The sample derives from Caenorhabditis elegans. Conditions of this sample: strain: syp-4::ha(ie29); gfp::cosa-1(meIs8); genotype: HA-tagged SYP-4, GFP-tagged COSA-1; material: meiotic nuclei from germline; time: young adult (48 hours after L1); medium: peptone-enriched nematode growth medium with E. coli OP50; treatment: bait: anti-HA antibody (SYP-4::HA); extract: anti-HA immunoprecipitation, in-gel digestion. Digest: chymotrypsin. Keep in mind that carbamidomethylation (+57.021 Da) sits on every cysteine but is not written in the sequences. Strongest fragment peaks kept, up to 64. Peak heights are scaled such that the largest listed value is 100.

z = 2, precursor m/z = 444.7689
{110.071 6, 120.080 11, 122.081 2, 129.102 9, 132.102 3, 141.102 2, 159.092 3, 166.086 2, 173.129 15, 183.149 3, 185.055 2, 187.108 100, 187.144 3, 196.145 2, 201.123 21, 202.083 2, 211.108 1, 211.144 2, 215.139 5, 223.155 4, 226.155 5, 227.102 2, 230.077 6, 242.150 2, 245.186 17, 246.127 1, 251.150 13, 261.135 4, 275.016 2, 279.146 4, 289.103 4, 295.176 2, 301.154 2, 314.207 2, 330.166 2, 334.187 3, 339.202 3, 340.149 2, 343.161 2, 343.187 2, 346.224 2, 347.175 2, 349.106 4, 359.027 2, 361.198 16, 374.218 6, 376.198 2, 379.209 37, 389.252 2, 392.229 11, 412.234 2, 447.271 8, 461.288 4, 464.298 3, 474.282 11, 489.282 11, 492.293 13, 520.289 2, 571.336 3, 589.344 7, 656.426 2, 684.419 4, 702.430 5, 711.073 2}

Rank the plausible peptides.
{"QIHLPLPA": 0.99}

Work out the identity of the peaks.
187.108: y2, 379.209: b3, 361.198: b3-18, 251.150: internal IH, 492.293: b4, 474.282: b4-18, 589.344: b5, 110.071: H immonium, 702.430: b6, 223.155: internal IH-28, 461.288: internal IHLP, 684.419: b6-18, 464.298: a4, 183.149: internal LP-28, 571.336: b5-18, 242.150: b2, 295.176: b5^2+, 211.144: internal LP

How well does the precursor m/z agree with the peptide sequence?
m/z (calc) = 444.7687; error = +0.4 ppm.

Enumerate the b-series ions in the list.
b2, b3, b4, b5 and b6.

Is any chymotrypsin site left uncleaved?
No.